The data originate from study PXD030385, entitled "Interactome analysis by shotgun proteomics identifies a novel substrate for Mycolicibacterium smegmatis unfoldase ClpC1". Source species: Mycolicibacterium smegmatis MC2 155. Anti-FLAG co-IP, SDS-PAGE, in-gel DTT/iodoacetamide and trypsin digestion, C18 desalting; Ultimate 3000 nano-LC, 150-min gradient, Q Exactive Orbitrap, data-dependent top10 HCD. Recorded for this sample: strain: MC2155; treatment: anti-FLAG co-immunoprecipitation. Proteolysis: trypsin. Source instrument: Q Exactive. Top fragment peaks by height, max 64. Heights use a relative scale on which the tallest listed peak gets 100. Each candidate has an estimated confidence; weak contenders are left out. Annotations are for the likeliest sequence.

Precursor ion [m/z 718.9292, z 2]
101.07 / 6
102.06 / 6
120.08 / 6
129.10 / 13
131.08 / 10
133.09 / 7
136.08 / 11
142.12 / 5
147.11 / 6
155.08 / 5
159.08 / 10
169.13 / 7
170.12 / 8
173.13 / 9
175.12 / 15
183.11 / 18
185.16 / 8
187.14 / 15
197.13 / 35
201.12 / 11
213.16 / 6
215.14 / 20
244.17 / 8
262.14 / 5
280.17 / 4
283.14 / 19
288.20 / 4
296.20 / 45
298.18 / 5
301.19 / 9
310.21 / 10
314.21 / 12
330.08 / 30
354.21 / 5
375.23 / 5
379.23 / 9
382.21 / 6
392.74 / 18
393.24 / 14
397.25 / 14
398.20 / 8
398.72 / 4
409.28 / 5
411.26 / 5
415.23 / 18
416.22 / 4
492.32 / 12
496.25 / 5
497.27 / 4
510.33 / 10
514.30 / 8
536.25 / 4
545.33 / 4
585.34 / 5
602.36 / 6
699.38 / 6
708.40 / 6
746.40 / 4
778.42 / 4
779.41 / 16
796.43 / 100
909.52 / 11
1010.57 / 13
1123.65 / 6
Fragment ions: y1 +K at 147.11 | y2 +P at 244.17 | y3 +G at 301.19 | y4 +N at 415.23 | y5 +V at 514.30 | y7 +GQ at 699.38 | y8 +P at 796.43 | y8 2+ at 398.72 | y9 +I at 909.52 | y10 +T at 1010.57 | y11 +L at 1123.65 | b2 +LT at 215.14 | b3 +V at 314.21 | y1-H2O at 129.10 | y4-NH3 at 398.20 | y5-NH3 at 497.27 | y8-NH3 at 779.41 | b2-H2O at 197.13 | b3-H2O at 296.20 | b4-H2O at 409.28 | b5-H2O at 510.33 | a2 at 187.14 | internal PG at 155.08 | internal TV-CO at 173.13 | internal TV-H2O at 183.11 | internal VL-CO at 185.16 | internal TV at 201.12 | internal VL at 213.16 | internal PGQ at 283.14 | internal PGQV at 382.21 | internal PGQVN at 496.25 | Imm-Q at 101.07
Proposed peptide: LTVLTIPGQVNGPK
Match probability: 0.99
Formula: C65H113N17O19
Intensity explained: 64%
Protein match: UPF0182 protein MSMEG_1959/MSMEI_1915 (MSMEG_1959, A0QTT7)
Location: 793-806
Species: Mycolicibacterium smegmatis